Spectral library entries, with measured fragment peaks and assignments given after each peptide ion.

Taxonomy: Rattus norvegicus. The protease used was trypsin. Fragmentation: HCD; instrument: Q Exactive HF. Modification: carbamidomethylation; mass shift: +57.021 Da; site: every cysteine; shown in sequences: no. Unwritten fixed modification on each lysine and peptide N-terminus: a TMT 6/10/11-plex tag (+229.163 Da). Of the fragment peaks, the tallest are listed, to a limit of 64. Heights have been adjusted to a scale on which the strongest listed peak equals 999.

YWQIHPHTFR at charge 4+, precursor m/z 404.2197
(794.407, 49) y(6)
(707.374, 137) b(3)
(660.408, 67)
(657.349, 834) y(5)
(640.328, 67) y(5)-NH3
(639.338, 134) y(5)-H2O
(608.275, 92)
(596.341, 156)
(579.314, 210) b(2)
(578.311, 62)
(560.295, 182) y(4)
(551.318, 49) a(2)
(549.250, 63)
(542.285, 42) y(4)-H2O
(513.335, 131)
(509.767, 104) y(8)-NH3++
(475.346, 128)
(450.255, 47)
(447.764, 48)
(423.236, 190) y(3)
(410.262, 75)
(402.219, 206)
(397.706, 63) y(6)++
(393.234, 507) b(1)
(388.701, 116) y(6)-H2O++
(386.262, 65)
(379.209, 42) int. QIH
(376.277, 276)
(365.240, 227) a(1)
(362.182, 169)
(361.204, 43)
(345.198, 65)
(334.187, 72)
(329.178, 163) y(5)++
(322.188, 138) y(2)
(320.171, 96) y(5)-H2O++
(290.159, 55)
(285.676, 102)
(280.652, 70) y(4)++
(276.163, 806)
(271.646, 47) y(4)-H2O++
(257.170, 81)
(251.151, 186) int. IH
(248.182, 73)
(235.119, 352) int. HP
(234.124, 93)
(230.171, 651) cleaved tag
(223.156, 71) int. IH-CO
(216.718, 160)
(207.125, 126) int. HP-CO
(187.087, 63)
(183.123, 54)
(175.119, 186) y(1)
(170.060, 129)
(166.061, 260)
(159.092, 669) immonium W
(158.093, 41) y(1)-NH3
(150.059, 41)
(136.076, 78) immonium Y
(132.081, 63)
(120.081, 88) immonium F
(110.072, 999) immonium H
(104.054, 60)
(101.072, 107) immonium Q
Match probability: 99%